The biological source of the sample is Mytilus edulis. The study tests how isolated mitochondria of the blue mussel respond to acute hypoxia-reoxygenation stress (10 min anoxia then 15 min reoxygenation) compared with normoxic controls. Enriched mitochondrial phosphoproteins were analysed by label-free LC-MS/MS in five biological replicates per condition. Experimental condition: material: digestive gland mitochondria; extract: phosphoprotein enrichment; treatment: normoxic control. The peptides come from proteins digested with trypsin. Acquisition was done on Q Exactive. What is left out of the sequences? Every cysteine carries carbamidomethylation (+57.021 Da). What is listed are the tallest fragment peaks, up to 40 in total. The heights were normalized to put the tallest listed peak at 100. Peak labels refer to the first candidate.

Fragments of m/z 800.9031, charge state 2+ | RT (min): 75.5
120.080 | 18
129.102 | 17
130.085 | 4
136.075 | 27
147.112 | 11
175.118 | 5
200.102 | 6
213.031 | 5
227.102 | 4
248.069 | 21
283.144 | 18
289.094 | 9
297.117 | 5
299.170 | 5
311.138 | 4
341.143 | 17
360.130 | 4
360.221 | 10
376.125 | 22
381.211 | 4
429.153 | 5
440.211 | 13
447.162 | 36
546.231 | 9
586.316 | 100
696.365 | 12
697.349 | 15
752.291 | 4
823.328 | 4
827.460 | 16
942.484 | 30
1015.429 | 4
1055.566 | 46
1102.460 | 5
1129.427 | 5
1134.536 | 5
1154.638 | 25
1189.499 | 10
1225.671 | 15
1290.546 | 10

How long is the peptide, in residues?
14 amino acid residues.

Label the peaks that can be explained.
147.112 (y1 +K), 360.221 (y3 +NV), 586.316 (y5 +PE), 827.460 (y7 +LQ), 942.484 (y8 +D), 1055.566 (y9 +L), 1154.638 (y10 +V), 1225.671 (y11 +A), 248.069 (b2 +SC), 376.125 (b3 +Q), 447.162 (b4 +A), 546.231 (b5 +V), 129.102 (y1-H2O), 130.085 (y1-NH3), 696.365 (y6-H2O), 697.349 (y6-NH3), 429.153 (b4-H2O), 200.102 (int(QA)), 227.102 (int(PE)), 289.094 (int(CQ)), 299.170 (int(QAV)), 341.143 (int(PEN)), 360.130 (int(CQA)), 440.211 (int(PENV))

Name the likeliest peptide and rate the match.
SCQAVLDLQPENVK
Probability: 0.99
Also possible: none

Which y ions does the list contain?
y1, y3, y5, y7, y8, y9, y10 and y11.

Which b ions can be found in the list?
b2, b3, b4 and b5.

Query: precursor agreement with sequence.
The calculated m/z is 800.9036, so the error is -0.6 ppm.

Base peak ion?
m/z 586.316: y5, the last 5 residues (PENVK), charge 1+.